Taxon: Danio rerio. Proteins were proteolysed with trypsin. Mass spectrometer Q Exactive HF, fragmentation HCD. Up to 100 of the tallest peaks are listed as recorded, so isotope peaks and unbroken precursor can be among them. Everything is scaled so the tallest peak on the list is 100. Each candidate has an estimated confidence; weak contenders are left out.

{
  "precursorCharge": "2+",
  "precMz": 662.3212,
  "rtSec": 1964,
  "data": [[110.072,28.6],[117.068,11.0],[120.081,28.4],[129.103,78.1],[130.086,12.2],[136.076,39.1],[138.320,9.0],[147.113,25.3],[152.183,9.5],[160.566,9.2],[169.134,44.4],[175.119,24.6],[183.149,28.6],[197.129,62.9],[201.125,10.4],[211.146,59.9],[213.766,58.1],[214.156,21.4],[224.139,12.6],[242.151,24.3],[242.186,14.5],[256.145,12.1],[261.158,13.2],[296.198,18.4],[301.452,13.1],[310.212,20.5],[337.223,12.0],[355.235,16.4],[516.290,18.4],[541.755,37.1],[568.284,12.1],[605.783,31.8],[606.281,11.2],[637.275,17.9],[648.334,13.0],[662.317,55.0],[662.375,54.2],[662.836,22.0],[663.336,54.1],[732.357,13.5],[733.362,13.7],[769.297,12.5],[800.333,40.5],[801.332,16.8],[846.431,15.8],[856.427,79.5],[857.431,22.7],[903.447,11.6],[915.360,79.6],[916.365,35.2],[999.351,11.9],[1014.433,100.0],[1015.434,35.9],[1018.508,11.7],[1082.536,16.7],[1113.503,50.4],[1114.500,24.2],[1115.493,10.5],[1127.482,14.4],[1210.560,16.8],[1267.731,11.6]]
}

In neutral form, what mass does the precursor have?
In daltons, 1322.628, from (m/z − 1.00728) × 2.

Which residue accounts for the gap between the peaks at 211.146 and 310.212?
The peaks are 99.066 apart, matching valine (V) with residue mass 99.068.

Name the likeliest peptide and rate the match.
LPVVDYNTC(cam)SR
Estimated confidence: very high

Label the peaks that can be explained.
mz,ion
136.08,immonium Y
175.12,y1
183.15,a2
211.15,b2
296.20,internal PVV
310.21,b3
605.78,y10++
606.28,y10++ 13C
637.28,y5
800.33,y6
801.33,y6 13C
915.36,y7
916.37,y7 13C
1014.43,y8
1015.43,y8 13C
1113.50,y9
1114.50,y9 13C
1210.56,y10